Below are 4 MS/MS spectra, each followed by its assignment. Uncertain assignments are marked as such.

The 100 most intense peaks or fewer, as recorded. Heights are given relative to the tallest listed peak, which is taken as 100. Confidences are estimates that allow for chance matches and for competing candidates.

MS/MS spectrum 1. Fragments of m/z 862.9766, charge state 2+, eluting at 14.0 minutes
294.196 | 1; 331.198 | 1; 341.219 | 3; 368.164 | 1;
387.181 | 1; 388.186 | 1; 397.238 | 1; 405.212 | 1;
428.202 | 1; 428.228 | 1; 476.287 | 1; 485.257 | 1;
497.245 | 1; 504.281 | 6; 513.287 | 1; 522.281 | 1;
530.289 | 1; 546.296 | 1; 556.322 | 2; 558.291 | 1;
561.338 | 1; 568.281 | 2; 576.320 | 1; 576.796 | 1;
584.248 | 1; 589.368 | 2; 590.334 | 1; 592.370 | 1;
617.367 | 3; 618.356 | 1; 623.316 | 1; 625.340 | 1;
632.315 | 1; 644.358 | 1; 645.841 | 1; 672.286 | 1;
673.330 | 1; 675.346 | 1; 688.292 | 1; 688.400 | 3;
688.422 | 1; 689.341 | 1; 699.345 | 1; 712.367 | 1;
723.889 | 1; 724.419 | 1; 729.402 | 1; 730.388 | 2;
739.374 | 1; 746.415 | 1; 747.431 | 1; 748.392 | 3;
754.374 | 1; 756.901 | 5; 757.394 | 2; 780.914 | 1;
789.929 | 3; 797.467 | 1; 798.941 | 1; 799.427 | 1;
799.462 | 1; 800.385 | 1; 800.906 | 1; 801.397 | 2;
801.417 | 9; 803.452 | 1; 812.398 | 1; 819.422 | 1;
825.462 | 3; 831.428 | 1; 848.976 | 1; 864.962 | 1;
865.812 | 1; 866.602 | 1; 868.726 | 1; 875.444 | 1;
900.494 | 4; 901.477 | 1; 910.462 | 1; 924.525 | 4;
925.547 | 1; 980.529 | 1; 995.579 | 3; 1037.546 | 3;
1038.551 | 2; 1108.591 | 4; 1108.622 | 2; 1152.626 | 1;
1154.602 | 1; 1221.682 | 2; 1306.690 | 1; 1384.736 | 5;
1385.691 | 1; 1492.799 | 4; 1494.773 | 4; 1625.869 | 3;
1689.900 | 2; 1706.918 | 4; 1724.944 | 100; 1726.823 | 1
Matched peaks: 556.322 is y4, 730.388 is y6, 801.417 is y7, 900.494 is y8, 1037.546 is y9, 1108.591 is y10, 1221.682 is y11, 1384.736 is y12, 756.901 is y13^2, 1625.869 is y14, 341.219 is b3, 504.281 is b4, 617.367 is b5, 688.400 is b6, 825.462 is b7, 924.525 is b8, 995.579 is b9, 746.415 is b13^2, 789.929 is b14^2, 625.340 is y5-H2O, 712.367 is y6-H2O, 1494.773 is y13-H2O, 748.392 is y13-NH3^2, 1152.626 is b11-NH3, 576.320 is b11-H2O^2, 576.796 is b11-NH3^2, 780.914 is b14-H2O^2, 476.287 is a4, 589.368 is a5, 797.467 is a7, 1724.944 is precursor, 405.212 is int IQY, 497.245 is int SSH(+57.02)K, 1038.551 is y9 13C
Possible peptides:
  VIQYLAHVASSH(+57.02)KSK | 0.50
  VIQYLAHVASSHK(+57.02)SK | 0.25
  other | 0.25
The site of the modification is ambiguous.

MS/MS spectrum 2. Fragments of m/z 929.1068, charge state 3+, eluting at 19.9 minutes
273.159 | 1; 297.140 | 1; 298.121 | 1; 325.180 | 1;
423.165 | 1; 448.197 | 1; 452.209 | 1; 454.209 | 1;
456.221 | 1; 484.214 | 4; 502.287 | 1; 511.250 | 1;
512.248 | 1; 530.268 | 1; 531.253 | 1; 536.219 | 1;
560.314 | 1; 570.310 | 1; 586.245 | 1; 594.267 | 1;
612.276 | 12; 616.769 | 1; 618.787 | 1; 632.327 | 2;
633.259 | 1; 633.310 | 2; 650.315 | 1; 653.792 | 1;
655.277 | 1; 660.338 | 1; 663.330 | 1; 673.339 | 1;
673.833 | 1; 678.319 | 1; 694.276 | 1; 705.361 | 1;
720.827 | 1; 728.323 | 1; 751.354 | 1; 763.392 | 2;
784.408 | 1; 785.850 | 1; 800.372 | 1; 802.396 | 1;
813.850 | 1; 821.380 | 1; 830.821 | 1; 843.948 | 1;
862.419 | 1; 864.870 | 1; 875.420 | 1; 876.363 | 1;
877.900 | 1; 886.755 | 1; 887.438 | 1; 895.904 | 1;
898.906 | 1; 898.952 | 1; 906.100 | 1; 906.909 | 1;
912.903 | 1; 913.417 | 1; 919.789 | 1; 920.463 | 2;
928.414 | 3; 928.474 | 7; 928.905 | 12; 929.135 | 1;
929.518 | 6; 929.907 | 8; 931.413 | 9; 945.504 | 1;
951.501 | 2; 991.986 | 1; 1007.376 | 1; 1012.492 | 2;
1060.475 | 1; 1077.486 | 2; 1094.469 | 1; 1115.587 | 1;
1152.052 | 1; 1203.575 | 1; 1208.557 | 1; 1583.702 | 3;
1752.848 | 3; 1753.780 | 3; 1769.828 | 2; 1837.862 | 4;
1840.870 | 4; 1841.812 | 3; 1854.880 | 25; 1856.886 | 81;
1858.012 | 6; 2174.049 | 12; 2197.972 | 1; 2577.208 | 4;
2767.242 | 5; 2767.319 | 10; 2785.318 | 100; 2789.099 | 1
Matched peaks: 1115.587 is y9, 673.339 is y11^2, 2174.049 is y19, 2577.208 is y23, 484.214 is b5, 612.276 is b6, 720.827 is b14^2, 2197.972 is b20, 951.501 is y8-NH3, 594.267 is b6-H2O, 456.221 is a5, 2785.318 is precursor
Possible peptides:
  AHSSTQPPEFDSGVETFSVH(+57.02)TDKPK | 0.20
  AHSSTQPPEFDSGVETFSVHTDK(+57.02)PK | 0.10
  other | 0.70
The site of the modification is ambiguous.

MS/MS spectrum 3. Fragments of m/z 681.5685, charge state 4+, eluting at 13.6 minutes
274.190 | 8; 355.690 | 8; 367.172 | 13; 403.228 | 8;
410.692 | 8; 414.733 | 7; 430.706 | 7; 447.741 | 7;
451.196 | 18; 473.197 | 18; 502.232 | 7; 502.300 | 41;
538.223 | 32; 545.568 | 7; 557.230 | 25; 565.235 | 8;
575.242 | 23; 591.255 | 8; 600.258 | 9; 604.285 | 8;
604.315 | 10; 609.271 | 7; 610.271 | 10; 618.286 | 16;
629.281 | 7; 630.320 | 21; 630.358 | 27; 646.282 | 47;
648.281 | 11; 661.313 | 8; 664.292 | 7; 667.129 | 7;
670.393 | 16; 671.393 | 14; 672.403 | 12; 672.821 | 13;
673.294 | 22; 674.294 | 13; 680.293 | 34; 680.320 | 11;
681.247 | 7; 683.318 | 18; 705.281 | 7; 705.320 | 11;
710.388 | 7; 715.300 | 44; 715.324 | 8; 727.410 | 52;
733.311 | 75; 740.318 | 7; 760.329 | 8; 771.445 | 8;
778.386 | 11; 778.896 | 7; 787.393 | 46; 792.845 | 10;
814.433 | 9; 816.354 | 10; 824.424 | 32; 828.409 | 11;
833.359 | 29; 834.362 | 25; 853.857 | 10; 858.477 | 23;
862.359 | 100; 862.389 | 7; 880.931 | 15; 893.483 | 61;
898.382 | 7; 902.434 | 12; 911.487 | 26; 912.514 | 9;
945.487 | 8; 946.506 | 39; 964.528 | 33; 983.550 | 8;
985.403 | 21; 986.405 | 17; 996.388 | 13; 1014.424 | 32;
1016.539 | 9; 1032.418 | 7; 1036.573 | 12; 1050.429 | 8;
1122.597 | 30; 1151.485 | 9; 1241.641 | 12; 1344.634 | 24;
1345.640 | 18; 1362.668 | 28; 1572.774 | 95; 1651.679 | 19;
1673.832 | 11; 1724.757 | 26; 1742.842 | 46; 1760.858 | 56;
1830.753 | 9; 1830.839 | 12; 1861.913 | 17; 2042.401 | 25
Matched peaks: 274.190 is y2, 403.228 is y3, 502.300 is y4, 630.358 is y5, 727.410 is y6, 893.483 is y8, 964.528 is y9, 1122.597 is y11, 630.320 is y12^2, 1572.774 is y15, 1673.832 is y16, 1760.858 is y17, 880.931 is y17^2, 1861.913 is y18, 575.242 is b5, 646.282 is b6, 733.311 is b7, 862.359 is b8, 1050.429 is b10, 1151.485 is b11, 1830.753 is b18, 710.388 is y6-NH3, 355.690 is y6-NH3^2, 946.506 is y9-H2O, 1241.641 is y12-H2O, 778.386 is y15-NH3^2, 828.409 is y16-H2O^2, 1742.842 is y17-H2O, 557.230 is b5-H2O, 715.300 is b7-H2O, 473.197 is b9-H2O^2, 1032.418 is b10-H2O, 618.286 is a6, 705.320 is a7, 834.362 is a8, 367.172 is int HSAA, 451.196 is int PSEH, 538.223 is int PSEHS
Possible peptides:
  SRDESASETSTPSEHSAAPS(-18.01)PQVEVR | 0.70
  SRDESASETSTPSEHS(-18.01)AAPSPQVEVR | 0.10
  other | 0.20
The site of the modification is ambiguous.

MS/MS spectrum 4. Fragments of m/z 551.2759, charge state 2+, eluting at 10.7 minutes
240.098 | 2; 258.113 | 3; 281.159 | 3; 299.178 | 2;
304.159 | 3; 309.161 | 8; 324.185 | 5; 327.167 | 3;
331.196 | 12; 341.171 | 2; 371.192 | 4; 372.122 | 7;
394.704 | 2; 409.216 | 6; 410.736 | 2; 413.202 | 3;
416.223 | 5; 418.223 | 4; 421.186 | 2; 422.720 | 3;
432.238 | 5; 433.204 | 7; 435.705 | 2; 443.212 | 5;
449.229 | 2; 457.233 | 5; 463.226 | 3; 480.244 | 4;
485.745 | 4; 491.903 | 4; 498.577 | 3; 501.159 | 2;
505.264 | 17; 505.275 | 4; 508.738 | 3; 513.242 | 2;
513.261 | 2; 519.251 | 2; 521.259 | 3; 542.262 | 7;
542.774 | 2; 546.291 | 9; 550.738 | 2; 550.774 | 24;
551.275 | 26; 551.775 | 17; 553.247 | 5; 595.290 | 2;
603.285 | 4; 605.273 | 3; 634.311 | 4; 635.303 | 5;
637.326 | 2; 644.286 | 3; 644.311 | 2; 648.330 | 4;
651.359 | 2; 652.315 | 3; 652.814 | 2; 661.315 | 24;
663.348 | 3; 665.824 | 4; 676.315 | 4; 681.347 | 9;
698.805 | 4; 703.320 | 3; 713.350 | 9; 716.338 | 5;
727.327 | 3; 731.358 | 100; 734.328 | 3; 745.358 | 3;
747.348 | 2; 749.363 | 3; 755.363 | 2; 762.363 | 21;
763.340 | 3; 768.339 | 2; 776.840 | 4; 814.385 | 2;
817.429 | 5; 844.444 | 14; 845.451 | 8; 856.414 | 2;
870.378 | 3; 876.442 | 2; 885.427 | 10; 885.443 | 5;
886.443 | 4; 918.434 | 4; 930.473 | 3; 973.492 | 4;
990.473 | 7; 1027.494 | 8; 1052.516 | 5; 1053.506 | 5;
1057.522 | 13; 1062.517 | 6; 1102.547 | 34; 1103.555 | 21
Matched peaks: 331.196 is y3, 418.223 is y4, 505.264 is y5, 634.311 is y6, 731.358 is y7, 844.444 is y8, 422.720 is y8^2, 457.233 is y9^2, 258.113 is b3, 371.192 is b4, 713.350 is y7-H2O, 240.098 is b3-H2O, 542.262 is precursor-H2O^2, 551.275 is precursor^2, 551.775 is precursor^2 13C, 845.451 is y8 13C
Possible peptides:
  TSS(-18.01)LPESSPSK | 0.35
  T(-18.01)SSLPESSPSK | 0.30
  TS(-18.01)SLPESSPSK | 0.20
The site of the modification is ambiguous.
Protein match: LIM domain and actin-binding protein 1 (Lima1, Q9ERG0)

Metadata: Taxonomy: Mus musculus. Conditions of this sample: material: bone marrow myeloma cells; treatment: immunoprecipitation with anti-YBX1 antibody; extract: YBX1 immunoprecipitate, in-gel trypsin digest. The proteins were cleaved with trypsin. Setup: Q Exactive HF, CID.